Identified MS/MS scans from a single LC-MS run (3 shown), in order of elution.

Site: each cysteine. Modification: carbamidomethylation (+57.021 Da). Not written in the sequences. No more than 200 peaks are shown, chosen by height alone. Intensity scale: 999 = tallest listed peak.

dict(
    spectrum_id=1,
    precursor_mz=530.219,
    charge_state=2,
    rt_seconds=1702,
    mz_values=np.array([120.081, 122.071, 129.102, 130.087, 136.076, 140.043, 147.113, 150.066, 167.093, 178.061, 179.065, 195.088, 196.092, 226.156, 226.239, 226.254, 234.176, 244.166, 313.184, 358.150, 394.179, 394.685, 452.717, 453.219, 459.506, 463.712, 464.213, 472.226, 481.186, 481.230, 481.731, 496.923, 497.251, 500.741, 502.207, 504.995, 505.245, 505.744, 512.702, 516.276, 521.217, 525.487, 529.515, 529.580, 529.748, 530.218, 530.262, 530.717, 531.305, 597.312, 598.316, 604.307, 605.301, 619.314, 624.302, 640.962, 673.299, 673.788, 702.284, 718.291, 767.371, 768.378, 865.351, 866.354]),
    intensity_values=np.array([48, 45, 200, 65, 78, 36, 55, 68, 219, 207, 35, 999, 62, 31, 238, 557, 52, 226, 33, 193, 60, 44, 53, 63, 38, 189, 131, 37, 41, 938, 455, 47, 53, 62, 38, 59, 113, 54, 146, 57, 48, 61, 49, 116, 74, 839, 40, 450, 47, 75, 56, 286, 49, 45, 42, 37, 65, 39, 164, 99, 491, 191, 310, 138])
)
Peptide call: GHYGSFS(+79.97)PK
Probability: 0.95
Peak assignments:
- 120.081: immonium F
- 129.102: y1-18
- 130.087: y1-17
- 136.076: immonium Y
- 147.113: y1
- 167.093: a2
- 195.088: b2
- 196.092: b2 iso1
- 226.156: y2-18
- 244.166: y2
- 313.184: y3-98
- 358.150: b3
- 452.717: y8-98(2+)
- 481.230: parent-98(2+)
- 481.731: parent-98(2+) iso1
- 502.207: b5
- 521.217: parent-18(2+)
- 530.218: parent(2+)
- 530.717: parent(2+) iso1
- 604.307: y6-98
- 702.284: y6
- 718.291: b7-98
- 767.371: y7-98
- 768.378: y7-98 iso1
- 865.351: y7
- 866.354: y7 iso1

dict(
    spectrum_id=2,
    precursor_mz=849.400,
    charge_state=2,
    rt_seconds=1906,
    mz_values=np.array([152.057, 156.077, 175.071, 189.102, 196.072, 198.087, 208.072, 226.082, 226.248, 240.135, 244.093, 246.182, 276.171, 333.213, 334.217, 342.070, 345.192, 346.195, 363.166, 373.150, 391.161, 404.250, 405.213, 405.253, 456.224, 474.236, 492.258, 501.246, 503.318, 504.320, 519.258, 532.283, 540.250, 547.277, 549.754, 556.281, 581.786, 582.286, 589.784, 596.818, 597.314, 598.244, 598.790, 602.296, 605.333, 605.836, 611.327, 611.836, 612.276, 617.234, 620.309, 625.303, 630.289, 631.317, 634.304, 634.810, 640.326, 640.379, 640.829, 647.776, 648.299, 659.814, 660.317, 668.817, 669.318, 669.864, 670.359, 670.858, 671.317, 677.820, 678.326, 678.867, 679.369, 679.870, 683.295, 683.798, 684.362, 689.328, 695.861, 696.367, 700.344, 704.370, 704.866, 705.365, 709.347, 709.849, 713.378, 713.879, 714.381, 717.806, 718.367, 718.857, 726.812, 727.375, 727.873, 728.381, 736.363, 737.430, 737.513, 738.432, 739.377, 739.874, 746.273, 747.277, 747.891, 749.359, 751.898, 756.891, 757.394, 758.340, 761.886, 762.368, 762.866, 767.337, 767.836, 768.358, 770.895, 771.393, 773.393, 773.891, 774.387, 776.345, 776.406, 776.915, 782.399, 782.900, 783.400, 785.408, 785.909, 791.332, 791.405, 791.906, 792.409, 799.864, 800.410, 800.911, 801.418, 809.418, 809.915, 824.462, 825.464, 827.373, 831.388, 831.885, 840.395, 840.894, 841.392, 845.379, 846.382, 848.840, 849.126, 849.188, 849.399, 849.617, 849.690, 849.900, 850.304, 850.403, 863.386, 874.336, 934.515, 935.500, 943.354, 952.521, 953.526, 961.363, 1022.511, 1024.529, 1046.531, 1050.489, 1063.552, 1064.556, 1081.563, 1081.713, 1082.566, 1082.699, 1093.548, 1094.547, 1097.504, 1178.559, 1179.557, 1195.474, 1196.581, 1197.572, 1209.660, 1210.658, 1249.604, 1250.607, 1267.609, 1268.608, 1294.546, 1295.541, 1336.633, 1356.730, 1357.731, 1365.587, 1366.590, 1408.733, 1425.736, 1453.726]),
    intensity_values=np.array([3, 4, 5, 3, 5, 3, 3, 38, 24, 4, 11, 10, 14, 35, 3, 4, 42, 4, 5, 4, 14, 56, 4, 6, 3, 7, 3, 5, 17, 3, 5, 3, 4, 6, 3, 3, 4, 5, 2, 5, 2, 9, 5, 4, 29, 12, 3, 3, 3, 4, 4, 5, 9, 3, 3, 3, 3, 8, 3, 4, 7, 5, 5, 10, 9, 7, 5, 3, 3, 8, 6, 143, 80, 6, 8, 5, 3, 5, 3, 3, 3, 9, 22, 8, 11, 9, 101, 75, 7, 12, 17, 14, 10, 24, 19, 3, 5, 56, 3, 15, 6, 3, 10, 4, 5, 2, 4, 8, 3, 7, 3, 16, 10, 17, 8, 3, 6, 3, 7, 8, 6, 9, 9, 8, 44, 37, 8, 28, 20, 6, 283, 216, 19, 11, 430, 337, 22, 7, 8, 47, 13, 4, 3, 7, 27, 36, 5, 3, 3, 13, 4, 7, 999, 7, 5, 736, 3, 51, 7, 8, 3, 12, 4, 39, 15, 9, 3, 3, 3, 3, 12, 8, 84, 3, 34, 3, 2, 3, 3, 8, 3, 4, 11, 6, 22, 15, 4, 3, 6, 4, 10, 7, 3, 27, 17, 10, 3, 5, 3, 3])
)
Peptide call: SSS(+79.97)FKEQSPHVASVK
Probability: 0.99
Peak assignments:
- 175.071: b2
- 244.093: b3-98
- 246.182: y2
- 276.171: internal-FK
- 333.213: y3
- 334.217: y3 iso1
- 342.070: b3
- 391.161: b4-98
- 404.250: y4
- 405.213: internal-FKE
- 405.253: y4 iso1
- 492.258: internal-PHVAS
- 503.318: y5
- 504.320: y5 iso1
- 519.258: b5-98
- 532.283: y10-18(2+)
- 596.818: y11-17(2+)
- 597.314: y11-17(2+) iso1
- 598.244: b10(2+)
- 598.790: b11-98(2+)
- 605.333: y11(2+)
- 605.836: y11(2+) iso1
- 617.234: b5
- 634.304: b12-98(2+)
- 634.810: b12-98(2+) iso1
- 640.379: y6
- 647.776: b11(2+)
- 648.299: b6-98
- 669.864: y12-18(2+)
- 677.820: b13-98(2+)
- 678.326: b13-98(2+) iso1
- 678.867: y12(2+)
- 679.369: y12(2+) iso1
- 679.870: y12(2+) iso2
- 683.295: b12(2+)
- 683.798: b12(2+) iso1
- 713.378: y13-98(2+)
- 713.879: y13-98(2+) iso1
- 714.381: y13-98(2+) iso2
- 717.806: b13-18(2+)
- 726.812: b13(2+)
- 737.430: y7
- 738.432: y7 iso1
- 746.273: b6
- 747.277: b6 iso1
- 756.891: y14-98(2+)
- 757.394: y14-98(2+) iso1
- 762.368: y13(2+)
- 762.866: y13(2+) iso1
- 767.337: b14-18(2+)
- 767.836: b14-18(2+) iso1
- 776.345: b14(2+)
- 800.410: parent-98(2+)
- 800.911: parent-98(2+) iso1
- 801.418: parent-98(2+) iso2
- 824.462: y8
- 825.464: y8 iso1
- 840.395: parent-18(2+)
- 840.894: parent-18(2+) iso1
- 841.392: parent-18(2+) iso2
- 849.399: parent(2+)
- 849.900: parent(2+) iso1
- 850.403: parent(2+) iso2
- 863.386: b8-98
- 874.336: b7
- 934.515: y9-18
- 935.500: y9-17
- 943.354: b8-18
- 952.521: y9
- 953.526: y9 iso1
- 961.363: b8
- 1063.552: y10-18
- 1064.556: y10-18 iso1
- 1081.563: y10
- 1082.566: y10 iso1
- 1097.504: b10-98
- 1195.474: b10
- 1209.660: y11
- 1210.658: y11 iso1
- 1267.609: b12-98
- 1268.608: b12-98 iso1
- 1294.546: b11
- 1295.541: b11 iso1
- 1356.730: y12
- 1357.731: y12 iso1
- 1365.587: b12
- 1366.590: b12 iso1
- 1425.736: y13-98

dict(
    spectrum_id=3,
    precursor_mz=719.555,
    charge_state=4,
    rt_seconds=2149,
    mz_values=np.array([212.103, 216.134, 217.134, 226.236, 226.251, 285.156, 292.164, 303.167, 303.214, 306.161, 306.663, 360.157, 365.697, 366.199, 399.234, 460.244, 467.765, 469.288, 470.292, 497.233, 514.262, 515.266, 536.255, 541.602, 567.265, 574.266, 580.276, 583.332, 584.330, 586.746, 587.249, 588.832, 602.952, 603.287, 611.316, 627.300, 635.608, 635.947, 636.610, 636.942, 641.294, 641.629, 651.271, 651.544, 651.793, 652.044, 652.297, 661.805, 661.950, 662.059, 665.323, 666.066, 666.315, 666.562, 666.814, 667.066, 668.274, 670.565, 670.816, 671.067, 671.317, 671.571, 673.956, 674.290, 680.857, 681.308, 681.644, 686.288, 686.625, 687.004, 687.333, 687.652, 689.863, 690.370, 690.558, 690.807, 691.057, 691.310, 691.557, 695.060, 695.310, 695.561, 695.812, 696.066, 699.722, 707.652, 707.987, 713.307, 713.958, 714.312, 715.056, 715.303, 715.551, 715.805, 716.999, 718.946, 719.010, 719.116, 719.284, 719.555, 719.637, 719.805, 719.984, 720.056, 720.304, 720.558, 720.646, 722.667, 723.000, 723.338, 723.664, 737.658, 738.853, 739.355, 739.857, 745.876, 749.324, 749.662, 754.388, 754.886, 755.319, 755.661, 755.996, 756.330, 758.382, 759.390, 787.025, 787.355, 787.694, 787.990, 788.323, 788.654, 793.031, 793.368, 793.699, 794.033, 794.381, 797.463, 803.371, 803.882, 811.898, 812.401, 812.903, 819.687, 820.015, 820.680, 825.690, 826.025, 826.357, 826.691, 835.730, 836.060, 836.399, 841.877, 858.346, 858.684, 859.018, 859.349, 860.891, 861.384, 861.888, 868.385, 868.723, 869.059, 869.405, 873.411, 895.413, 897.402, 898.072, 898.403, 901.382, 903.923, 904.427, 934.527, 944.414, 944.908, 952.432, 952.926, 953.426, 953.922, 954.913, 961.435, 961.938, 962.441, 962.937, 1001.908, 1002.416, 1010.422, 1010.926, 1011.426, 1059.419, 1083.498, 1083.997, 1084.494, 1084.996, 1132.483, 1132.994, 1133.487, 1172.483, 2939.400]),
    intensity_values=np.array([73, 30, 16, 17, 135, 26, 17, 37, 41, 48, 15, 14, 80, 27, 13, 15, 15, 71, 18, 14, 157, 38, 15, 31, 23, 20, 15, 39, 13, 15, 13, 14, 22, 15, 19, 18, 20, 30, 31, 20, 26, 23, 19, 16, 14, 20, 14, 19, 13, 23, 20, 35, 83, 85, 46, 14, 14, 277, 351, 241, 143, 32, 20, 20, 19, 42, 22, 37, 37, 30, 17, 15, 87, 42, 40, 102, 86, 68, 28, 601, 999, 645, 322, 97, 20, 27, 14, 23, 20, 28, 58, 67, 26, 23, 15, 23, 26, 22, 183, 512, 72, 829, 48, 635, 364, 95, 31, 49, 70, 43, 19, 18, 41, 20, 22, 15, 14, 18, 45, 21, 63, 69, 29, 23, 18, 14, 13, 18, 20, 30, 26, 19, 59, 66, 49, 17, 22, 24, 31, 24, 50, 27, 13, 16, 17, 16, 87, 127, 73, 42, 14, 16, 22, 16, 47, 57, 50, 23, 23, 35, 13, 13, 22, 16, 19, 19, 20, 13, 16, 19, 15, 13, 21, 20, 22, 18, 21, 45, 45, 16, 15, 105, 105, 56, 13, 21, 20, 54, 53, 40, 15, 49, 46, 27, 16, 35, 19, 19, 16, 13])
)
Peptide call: SSKPNPFDS(+79.97)DDESDNKHTLNPS(+79.97)KR
Probability: 0.99
Peak assignments:
- 285.156: b3-18
- 292.164: y5-98(2+)
- 303.167: b3
- 303.214: y2
- 306.161: b6(2+)
- 306.663: b6(2+) iso1
- 360.157: internal-PFD
- 399.234: y7-98(2+)
- 467.765: y8-98(2+)
- 469.288: y4-98
- 470.292: y4-98 iso1
- 497.233: b5-17
- 514.262: b5
- 515.266: b5 iso1
- 567.265: y4
- 574.266: y14(3+)
- 583.332: y5-98
- 584.330: y5-98 iso1
- 586.746: b11-98(2+)
- 587.249: b11-98(2+) iso1
- 588.832: y10-98(2+)
- 611.316: b6
- 651.271: b12-98(2+)
- 668.274: y16(3+)
- 681.308: y5
- 689.863: y12-98(2+)
- 690.370: y12-98(2+) iso1
- 695.060: parent-98(4+)
- 695.310: parent-98(4+) iso1
- 695.561: parent-98(4+) iso2
- 695.812: parent-98(4+) iso3
- 715.056: parent-18(4+)
- 715.303: parent-17(4+)
- 715.551: parent-17(4+) iso1
- 715.805: parent-17(4+) iso2
- 719.555: parent(4+)
- 719.805: parent(4+) iso1
- 720.056: parent(4+) iso2
- 720.304: parent(4+) iso3
- 738.853: y12(2+)
- 739.355: y12(2+) iso1
- 739.857: y12(2+) iso2
- 754.388: y13-98(2+)
- 754.886: y13-98(2+) iso1
- 758.382: b7
- 759.390: b7 iso1
- 787.990: y19(3+)
- 788.323: y19(3+) iso1
- 788.654: y19(3+) iso2
- 797.463: y7-98
- 803.371: y13(2+)
- 811.898: y14-98(2+)
- 812.401: y14-98(2+) iso1
- 812.903: y14-98(2+) iso2
- 858.346: b22(3+)
- 858.684: b22(3+) iso1
- 859.018: b22(3+) iso2
- 859.349: b22(3+) iso3
- 860.891: y14(2+)
- 869.405: y15-98(2+)
- 873.411: b8
- 934.527: y8-98
- 952.926: y16-98(2+)
- 953.426: y16-98(2+) iso1
- 953.922: y16-98(2+) iso2
- 1001.908: y16(2+)
- 1002.416: y16(2+) iso1
- 1010.422: y17-98(2+)
- 1010.926: y17-98(2+) iso1
- 1011.426: y17-98(2+) iso2
- 1059.419: y17(2+)
- 1132.483: y19-98(2+)
- 1132.994: y19-98(2+) iso1
- 1133.487: y19-98(2+) iso2
- 1172.483: b11-98

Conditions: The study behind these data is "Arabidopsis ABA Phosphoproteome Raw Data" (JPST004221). Sample species: Arabidopsis thaliana. Phosphopeptides enriched by HAMMOC (hydroxy acid-modified metal oxide chromatography); label-free quantification by data-dependent acquisition on a Q Exactive. Conditions of this sample: strain: Col-0; genotype: wild type; material: root; treatment: abscisic acid (ABA); dose: 50 µM; time: 0 min; extract: phosphopeptide enrichment (HAMMOC). Enzymatic digestion was performed using trypsin. Measured on Q Exactive (HCD).